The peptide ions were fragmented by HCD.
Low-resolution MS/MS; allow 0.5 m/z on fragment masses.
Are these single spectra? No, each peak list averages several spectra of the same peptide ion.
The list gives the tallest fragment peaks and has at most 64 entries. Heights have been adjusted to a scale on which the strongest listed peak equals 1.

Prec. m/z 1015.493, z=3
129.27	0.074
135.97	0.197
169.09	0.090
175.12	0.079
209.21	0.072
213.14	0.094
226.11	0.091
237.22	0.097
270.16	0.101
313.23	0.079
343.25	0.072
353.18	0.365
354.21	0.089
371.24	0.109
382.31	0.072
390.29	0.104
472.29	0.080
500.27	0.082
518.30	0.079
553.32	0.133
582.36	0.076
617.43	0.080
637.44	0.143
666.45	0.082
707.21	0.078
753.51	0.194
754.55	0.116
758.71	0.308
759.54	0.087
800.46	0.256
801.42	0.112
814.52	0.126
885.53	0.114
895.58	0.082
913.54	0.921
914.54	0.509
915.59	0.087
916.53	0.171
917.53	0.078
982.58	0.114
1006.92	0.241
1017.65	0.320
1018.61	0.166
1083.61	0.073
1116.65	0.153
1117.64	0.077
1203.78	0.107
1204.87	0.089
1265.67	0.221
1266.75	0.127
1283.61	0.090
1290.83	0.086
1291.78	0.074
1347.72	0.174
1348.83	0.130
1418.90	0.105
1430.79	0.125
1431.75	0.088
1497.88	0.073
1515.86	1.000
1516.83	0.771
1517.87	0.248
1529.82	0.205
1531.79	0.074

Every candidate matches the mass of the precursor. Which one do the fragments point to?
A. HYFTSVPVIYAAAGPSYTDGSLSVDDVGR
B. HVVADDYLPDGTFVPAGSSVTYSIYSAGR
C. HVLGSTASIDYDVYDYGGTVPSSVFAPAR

Best fit: B

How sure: near certain, 99%
Annotated peaks: y(1) (175.12), a(2) (209.21), b(2) (237.22), y(4) (390.29), y(5) (553.32), b(6) (637.44), y(6) (666.45), y(7) (753.51), y(7) iso1 (754.55), y(15)²⁺ (758.71), b(7) (800.46), b(7) iso1 (801.42), a(8) (885.53), b(8)-H2O (895.58), b(8) (913.54), b(8) iso1 (914.54), y(8) (916.53), y(8) iso1 (917.53), a(9) (982.58), y(9) (1017.65), y(9) iso1 (1018.61), y(10) (1116.65), y(10) iso1 (1117.64), y(11) (1203.78), b(12)-H2O (1265.67), b(12)-H2O iso1 (1266.75), b(12) (1283.61), y(12) (1290.83), y(12) iso1 (1291.78), y(13) (1347.72), y(13) iso1 (1348.83), y(14) (1418.90), b(13) (1430.79), b(13) iso1 (1431.75), y(15)-H2O (1497.88), y(15) (1515.86), y(15) iso1 (1516.83), b(14) (1529.82)